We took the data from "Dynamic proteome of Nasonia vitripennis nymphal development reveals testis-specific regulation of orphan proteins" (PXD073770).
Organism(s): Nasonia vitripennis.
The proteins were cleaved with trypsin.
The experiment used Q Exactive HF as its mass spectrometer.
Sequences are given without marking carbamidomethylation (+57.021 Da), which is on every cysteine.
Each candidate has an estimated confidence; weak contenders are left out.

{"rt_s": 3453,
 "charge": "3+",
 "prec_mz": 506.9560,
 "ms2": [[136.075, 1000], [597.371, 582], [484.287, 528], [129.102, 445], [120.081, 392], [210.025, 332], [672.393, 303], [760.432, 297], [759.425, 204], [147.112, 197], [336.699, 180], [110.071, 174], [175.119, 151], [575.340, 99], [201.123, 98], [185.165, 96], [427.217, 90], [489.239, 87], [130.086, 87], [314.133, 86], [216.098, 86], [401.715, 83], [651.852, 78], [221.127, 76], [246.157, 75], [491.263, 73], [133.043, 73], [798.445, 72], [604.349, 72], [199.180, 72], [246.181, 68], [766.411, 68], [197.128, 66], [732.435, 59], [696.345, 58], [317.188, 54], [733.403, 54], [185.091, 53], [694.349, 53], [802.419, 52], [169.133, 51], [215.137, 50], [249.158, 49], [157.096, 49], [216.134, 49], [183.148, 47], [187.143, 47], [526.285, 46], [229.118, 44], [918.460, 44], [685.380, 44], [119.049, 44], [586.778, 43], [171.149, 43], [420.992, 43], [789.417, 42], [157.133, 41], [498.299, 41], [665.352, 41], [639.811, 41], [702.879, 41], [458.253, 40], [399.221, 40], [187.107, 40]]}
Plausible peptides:
#1 RVIDLYSPSEIVK [99%]
Chemical formula: C69H115N17O21
Calculated monoisotopic mass: 1517.8453 Da
Share of listed intensity explained: 63%
Bond coverage: 7 of 12
Residues whose order the peaks leave open: R1-D4, S9-I11
Interpreted peaks:
  147.112 y(1)
  246.181 y(2)
  575.340 y(5)
  672.393 y(6)
  336.699 y(6)++
  759.425 y(7)
  484.287 b(4)
  597.371 b(5)
  760.432 b(6)
  129.102 y(1)-H2O
  130.086 y(1)-NH3
  120.081 b(2)-NH3++
  732.435 a(6)
  157.096 internal SP-CO
  185.091 internal SP
  201.123 internal ID-CO
  229.118 internal ID
  314.133 internal PSE
  427.217 internal PSEI
  526.285 internal PSEIV
  136.075 Y immonium